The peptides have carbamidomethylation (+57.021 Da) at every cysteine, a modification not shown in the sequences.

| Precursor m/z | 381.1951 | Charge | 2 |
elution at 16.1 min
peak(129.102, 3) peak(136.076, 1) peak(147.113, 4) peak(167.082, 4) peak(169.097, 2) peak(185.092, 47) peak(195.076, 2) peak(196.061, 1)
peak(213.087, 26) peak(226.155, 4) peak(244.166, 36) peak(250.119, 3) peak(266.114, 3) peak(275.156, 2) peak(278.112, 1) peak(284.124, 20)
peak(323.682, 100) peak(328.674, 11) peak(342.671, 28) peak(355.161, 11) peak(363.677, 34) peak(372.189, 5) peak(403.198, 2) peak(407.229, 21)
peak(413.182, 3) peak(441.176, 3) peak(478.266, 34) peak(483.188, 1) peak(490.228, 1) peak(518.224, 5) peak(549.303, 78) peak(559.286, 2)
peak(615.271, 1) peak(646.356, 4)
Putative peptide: DPAAYPK
Posterior probability: 0.99
Backbone bonds with an ion: 6 of 6
Precursor neutral mass: 760.376 Da
Stretches of unproven order: none
Annotation:
peak(129.102, 3)(y1-H2O) peak(136.076, 1)(immonium Y) peak(147.113, 4)(y1) peak(167.082, 4)(n/a) peak(169.097, 2)(int(PA)) peak(185.092, 47)(a2) peak(195.076, 2)(b2-H2O) peak(196.061, 1)(n/a)
peak(213.087, 26)(b2) peak(226.155, 4)(y2-H2O) peak(244.166, 36)(y2) peak(250.119, 3)(n/a) peak(266.114, 3)(b3-H2O) peak(275.156, 2)(y5^2) peak(278.112, 1)(n/a) peak(284.124, 20)(b3)
peak(323.682, 100)(y6^2) peak(328.674, 11)(n/a) peak(342.671, 28)(n/a) peak(355.161, 11)(b4) peak(363.677, 34)(n/a) peak(372.189, 5)(precursor-H2O^2) peak(403.198, 2)(int(PAAY)) peak(407.229, 21)(y3)
peak(413.182, 3)(n/a) peak(441.176, 3)(n/a) peak(478.266, 34)(y4) peak(483.188, 1)(n/a) peak(490.228, 1)(a5) peak(518.224, 5)(b5) peak(549.303, 78)(y5) peak(559.286, 2)(n/a)
peak(615.271, 1)(n/a) peak(646.356, 4)(y6)

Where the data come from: The sample: run type: standard. Which fragmentation method? HCD. The sample consists of synthetic peptides.